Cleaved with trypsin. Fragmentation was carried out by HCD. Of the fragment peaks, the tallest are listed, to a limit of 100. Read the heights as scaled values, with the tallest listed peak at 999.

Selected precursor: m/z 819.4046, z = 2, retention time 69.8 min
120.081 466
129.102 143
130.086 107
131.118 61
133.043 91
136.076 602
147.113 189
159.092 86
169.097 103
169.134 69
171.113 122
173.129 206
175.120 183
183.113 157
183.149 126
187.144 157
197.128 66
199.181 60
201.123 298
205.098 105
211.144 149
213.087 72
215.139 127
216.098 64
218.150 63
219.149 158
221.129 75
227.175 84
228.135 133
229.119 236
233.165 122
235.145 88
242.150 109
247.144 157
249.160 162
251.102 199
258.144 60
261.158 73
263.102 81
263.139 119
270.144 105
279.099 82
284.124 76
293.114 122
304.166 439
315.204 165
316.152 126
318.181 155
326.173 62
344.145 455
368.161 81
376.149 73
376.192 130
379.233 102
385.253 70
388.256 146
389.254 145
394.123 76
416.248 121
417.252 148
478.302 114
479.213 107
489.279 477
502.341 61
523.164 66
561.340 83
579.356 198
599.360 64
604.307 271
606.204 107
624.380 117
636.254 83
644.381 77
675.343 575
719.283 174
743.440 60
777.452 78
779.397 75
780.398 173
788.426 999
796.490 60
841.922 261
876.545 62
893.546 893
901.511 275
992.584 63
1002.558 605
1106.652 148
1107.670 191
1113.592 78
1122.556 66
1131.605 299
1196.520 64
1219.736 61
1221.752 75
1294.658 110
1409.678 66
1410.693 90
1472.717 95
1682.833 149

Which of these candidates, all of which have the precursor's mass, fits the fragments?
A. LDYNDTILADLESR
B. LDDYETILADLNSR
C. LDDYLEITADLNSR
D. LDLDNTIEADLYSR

Candidate B. b and y ions matched to peaks: 3 for A, 14 for B, 10 for C and 3 for D.

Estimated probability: 99%
Peak annotations:
y1	175.120
y3	376.192
y4	489.279
y5	604.307
y6	675.343
y7	788.426
y8	901.511
y9	1002.558
y10	1131.605
y11	1294.658
y12	1409.678
b2	229.119
b3	344.145
b5	636.254
y10-H2O	1113.592
b6-H2O	719.283
a2	201.123
a3	316.152
int(DDY)	394.123
int(DDYE)	523.164
immonium Y	136.076
y12 13C	1410.693
Probably co-isolated: VFGLLNVPPALVTPAK/2 at m/z 818.50, with y1 147.113, y2 218.150, b2 247.144, b3 304.166, y3 315.204, y4 416.248, b4 417.252, b6 644.381, y8 796.490, y9 893.546, y11 1106.652, y12 1219.736